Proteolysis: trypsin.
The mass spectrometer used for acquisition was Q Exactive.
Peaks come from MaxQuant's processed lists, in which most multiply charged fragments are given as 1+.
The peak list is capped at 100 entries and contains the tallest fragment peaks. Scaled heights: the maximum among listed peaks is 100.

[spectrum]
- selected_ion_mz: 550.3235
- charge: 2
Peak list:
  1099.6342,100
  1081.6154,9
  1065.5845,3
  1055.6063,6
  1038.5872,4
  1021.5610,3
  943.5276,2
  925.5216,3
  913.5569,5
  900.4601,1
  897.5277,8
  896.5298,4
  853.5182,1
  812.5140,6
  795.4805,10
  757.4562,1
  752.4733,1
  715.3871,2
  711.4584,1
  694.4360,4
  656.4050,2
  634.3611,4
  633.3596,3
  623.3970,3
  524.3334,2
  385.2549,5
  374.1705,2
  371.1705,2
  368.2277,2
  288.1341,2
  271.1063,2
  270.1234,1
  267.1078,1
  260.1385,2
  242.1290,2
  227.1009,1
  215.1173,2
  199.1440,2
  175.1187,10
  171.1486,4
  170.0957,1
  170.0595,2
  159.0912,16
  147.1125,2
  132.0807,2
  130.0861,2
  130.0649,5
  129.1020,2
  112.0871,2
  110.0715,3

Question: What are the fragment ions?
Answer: immonium R-NH3 112.0871, immonium W 159.0912, y1 175.1187, a2 260.1385, b2-H2O 270.1234, b2 288.1341, y3-NH3 368.2277, b3-H2O 371.1705, y3 385.2549, y4-NH3 524.3334, y5-NH3 623.3970, y6-NH3 694.4360, y6 711.4584, b6 715.3871, y7-NH3 795.4805, y7 812.5140, y8-NH3 896.5298, a8 897.5277, y8 913.5569, b8 925.5216, parent 1099.6342

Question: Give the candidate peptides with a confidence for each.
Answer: WTTAVRPLR
Probability: 0.99

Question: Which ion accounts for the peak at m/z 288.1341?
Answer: m/z 288.1341 is b2: the first 2 residues (WT), charge 1+.